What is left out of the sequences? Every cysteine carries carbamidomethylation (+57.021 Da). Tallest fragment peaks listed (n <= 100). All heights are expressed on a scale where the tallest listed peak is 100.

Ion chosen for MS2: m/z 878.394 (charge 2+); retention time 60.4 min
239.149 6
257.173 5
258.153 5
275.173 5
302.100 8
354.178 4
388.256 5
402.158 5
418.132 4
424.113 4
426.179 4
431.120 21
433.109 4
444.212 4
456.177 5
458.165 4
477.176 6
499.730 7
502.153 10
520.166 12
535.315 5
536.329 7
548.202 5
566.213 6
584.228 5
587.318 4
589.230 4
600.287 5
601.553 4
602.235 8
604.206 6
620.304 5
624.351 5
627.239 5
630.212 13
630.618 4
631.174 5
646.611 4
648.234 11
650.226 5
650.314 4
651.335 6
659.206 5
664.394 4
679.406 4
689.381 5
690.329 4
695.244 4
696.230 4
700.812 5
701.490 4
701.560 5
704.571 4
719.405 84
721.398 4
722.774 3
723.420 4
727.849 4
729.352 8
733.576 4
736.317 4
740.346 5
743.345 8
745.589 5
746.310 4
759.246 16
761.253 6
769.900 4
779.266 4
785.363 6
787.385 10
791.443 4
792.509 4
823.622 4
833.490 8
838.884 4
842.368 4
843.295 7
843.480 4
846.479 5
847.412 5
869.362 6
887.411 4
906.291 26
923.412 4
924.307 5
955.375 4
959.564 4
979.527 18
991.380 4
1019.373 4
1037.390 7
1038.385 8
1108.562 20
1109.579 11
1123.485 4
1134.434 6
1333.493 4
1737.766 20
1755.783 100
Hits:
- EGDM(+15.99)AQEM(+15.99)LPSFLQK 99%
Elemental formula: C74H118N18O27S2; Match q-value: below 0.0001; Protein: Oxysterol-binding protein (OSBPL1A, A0A3Q1MG93); Residues: 386-400; Precursor neutral mass: 1754.773 Da; Residues the ladder does not order: E1-G2, M4-A5, Q14-K15
Fragment assignments:
275.173 y2
302.100 b3
388.256 y3
431.120 b4-H2O
502.153 b5-H2O
520.166 b5
535.315 y4
584.228 b6-CH4SO
630.212 b6-H2O
648.234 b6
719.405 y6
727.849 y12^2+
785.363 y13^2+
906.291 b8-H2O
924.307 b8
979.527 y8
1019.373 b9-H2O
1037.390 b9
1038.385 b9 iso1
1108.562 y9
1134.434 b10
1755.783 precursor

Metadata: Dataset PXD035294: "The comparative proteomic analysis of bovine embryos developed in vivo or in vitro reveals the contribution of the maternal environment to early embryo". The specimen is from Bos taurus. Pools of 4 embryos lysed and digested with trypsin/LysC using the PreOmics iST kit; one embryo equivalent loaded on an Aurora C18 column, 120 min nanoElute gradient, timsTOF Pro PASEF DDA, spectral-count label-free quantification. Recorded for this sample: material: pool of 4 embryos; time: 8-12 cell stage. The protease used was trypsin. What were the spectra measured on? timsTOF.